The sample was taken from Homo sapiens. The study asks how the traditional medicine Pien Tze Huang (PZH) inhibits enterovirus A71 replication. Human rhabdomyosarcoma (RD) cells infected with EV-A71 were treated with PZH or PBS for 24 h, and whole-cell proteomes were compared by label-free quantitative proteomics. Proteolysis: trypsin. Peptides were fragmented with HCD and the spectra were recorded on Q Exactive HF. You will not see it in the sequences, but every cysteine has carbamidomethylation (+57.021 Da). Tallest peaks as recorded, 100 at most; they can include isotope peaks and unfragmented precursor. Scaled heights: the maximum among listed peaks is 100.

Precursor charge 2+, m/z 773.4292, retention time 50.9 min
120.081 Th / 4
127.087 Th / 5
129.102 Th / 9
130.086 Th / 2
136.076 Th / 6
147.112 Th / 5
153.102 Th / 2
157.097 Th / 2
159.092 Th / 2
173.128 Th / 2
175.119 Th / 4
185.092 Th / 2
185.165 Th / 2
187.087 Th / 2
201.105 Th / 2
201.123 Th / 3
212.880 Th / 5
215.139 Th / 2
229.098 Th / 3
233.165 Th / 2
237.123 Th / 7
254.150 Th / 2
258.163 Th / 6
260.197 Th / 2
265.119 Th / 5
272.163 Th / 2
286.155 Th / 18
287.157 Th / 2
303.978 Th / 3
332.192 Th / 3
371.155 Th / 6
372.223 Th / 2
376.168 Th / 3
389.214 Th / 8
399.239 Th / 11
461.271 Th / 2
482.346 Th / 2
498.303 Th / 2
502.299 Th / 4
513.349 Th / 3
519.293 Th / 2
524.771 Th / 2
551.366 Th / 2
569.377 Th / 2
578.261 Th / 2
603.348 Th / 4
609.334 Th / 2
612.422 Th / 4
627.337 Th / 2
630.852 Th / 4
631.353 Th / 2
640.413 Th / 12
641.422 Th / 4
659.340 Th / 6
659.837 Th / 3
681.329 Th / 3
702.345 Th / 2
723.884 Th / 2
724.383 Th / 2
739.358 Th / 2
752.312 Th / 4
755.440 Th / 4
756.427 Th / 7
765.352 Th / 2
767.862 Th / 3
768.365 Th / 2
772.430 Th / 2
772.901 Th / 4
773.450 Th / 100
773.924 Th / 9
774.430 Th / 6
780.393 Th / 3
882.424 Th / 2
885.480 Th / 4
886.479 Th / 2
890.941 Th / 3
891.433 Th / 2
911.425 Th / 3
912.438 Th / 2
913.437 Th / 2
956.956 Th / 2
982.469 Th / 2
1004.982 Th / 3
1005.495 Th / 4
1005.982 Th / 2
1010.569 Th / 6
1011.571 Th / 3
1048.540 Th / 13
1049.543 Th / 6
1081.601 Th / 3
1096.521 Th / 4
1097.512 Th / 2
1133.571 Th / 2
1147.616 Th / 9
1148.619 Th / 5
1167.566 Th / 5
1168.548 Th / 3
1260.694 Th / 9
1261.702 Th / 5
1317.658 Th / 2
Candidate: VWLVYEQDRPLK
ID confidence: secure
Other possibilities: none
Modifications: none; Theoretical neutral mass: 1544.8351 Da; Share of listed intensity explained: 29%; Cleavages seen: 9 of 11; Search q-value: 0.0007; Organism: Homo sapiens; Neutral mass: 1544.844 Da; Cleavage: one end was not made by the enzyme; Residues the ladder does not order: Q7-D8, R9-P10
What each peak is: y1 at 147.112, y2 at 260.197, y4 at 513.349, y6 at 756.427, y7 at 885.480, y8 at 1048.540, y8^2+ at 524.771, y9 at 1147.616, y10 at 1260.694, y10^2+ at 630.852, y11^2+ at 723.884, b2 at 286.155, b3 at 399.239, b4 at 498.303, y1-H2O at 129.102, y1-NH3 at 130.086, a2 at 258.163, imm Y at 136.076, imm W at 159.092, b2 M+1 at 287.157, y10^2+ M+1 at 631.353, y11^2+ M+1 at 724.383, y7 M+1 at 886.479, y8 M+1 at 1049.543, y9 M+1 at 1148.619, y10 M+1 at 1261.702